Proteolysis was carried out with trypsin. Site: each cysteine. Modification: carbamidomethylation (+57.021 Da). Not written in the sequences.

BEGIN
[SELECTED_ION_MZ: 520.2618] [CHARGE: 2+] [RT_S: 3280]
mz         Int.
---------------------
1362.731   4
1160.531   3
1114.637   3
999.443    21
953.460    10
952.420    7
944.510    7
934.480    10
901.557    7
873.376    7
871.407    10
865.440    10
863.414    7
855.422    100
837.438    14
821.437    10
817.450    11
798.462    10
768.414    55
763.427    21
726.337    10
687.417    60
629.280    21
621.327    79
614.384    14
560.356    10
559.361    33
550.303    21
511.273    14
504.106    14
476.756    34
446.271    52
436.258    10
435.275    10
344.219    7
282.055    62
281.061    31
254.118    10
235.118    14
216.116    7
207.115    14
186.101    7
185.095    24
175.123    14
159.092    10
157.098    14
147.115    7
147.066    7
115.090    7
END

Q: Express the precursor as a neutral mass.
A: 1038.509 Da. Working: subtract the proton mass 1.00728 from the m/z, then multiply by 2.

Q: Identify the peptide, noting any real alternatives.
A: SPSFADLFR
Assignment confidence: very high

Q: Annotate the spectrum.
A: {"a2": 157.098, "y1": 175.123, "b2": 185.095, "b2 13C": 186.101, "b3-H2O": 254.118, "y3": 435.275, "y8 2+": 476.756, "prec-H2O 2+": 511.273, "y4": 550.303, "y5": 621.327, "y6": 768.414, "y7-H2O": 837.438, "y7": 855.422, "b8": 865.440, "y8-H2O": 934.480}

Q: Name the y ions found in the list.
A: y1, y3, y4, y5, y6, y7 and y8.

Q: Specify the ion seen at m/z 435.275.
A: The signal at m/z 435.275 is annotated y3: the last 3 residues (LFR), charge 1+.